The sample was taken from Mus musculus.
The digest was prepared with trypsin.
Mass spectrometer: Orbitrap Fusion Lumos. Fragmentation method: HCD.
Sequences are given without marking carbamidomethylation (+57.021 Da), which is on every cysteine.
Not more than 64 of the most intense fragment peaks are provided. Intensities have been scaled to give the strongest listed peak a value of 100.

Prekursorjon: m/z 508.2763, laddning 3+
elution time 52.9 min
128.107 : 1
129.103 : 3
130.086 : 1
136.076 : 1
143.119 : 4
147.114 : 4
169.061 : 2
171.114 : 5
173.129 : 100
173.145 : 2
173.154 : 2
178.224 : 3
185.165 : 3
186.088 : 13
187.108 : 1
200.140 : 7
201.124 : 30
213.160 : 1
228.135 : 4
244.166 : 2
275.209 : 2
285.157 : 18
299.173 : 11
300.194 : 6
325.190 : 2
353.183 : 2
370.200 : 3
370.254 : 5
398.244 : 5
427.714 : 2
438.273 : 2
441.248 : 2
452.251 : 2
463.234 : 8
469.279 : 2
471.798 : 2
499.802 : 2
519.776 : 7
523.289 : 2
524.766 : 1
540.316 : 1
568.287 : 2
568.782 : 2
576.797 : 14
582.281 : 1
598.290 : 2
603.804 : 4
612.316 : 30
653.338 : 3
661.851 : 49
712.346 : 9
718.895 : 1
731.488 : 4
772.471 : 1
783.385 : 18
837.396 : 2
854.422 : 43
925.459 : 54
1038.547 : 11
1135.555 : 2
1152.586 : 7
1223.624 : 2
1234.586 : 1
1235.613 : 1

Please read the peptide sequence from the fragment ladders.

The precursor's neutral mass is 1521.807 Da, given m/z 508.2763 and charge 3+.

In the y series, reading runs from the C-terminus and begins at water plus a proton (19.018):
y1 147.114: +128.096 = K
y2 275.209: +128.095 = K
y3 438.273: +163.064 = Y
y5 712.346: +274.073 = a gap that may be C(+57.02) + N (this step gives no order)
y6 783.385: +71.039 = A
y7 854.422: +71.037 = A
y8 925.459: +71.037 = A
y9 1038.547: +113.088 = L/I
y10 1152.586: +114.039 = N
y11 1223.624: +71.038 = A
Going from the last y ion to the whole peptide (MH+): 299.19 = unidentified residues

b series, read from the N-terminus, starting from a proton (1.007):
b2 201.124: +200.117 = a gap that may be L/I + S, or T + V (this step gives no order)
b3 300.194: +99.070 = V

Reading, N- to C-terminus: {200.117}VANLAAA{274.073}YKK (unresolved stretches are given as masses). Read L as L or I.

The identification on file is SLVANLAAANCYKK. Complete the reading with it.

200.117 = SL (calculated 200.116)
274.073 = NC[+57.0215] (calculated 274.074)
The whole peptide comes to 1521.797 Da, against 1521.807 measured.

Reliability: 99%
Matched peaks:
147.114,y1
275.209,y2
438.273,y3
712.346,y5
783.385,y6
854.422,y7
427.714,y7 2+
925.459,y8
463.234,y8 2+
1038.547,y9
519.776,y9 2+
1152.586,y10
576.797,y10 2+
1223.624,y11
612.316,y11 2+
661.851,y12 2+
201.124,b2
300.194,b3
129.103,y1-H2O
130.086,y1-NH3
837.396,y7-NH3
1135.555,y10-NH3
568.287,y10-NH3 2+
603.804,y11-NH3 2+
653.338,y12-NH3 2+
173.129,a2
143.119,int. VA-CO
171.114,int. VA
185.165,int. LV-CO
186.088,int. AN
200.140,int. NL-CO
213.160,int. LV
228.135,int. NL
285.157,int. VAN
299.173,int. ANL
398.244,int. LVAN
136.076,immonium Y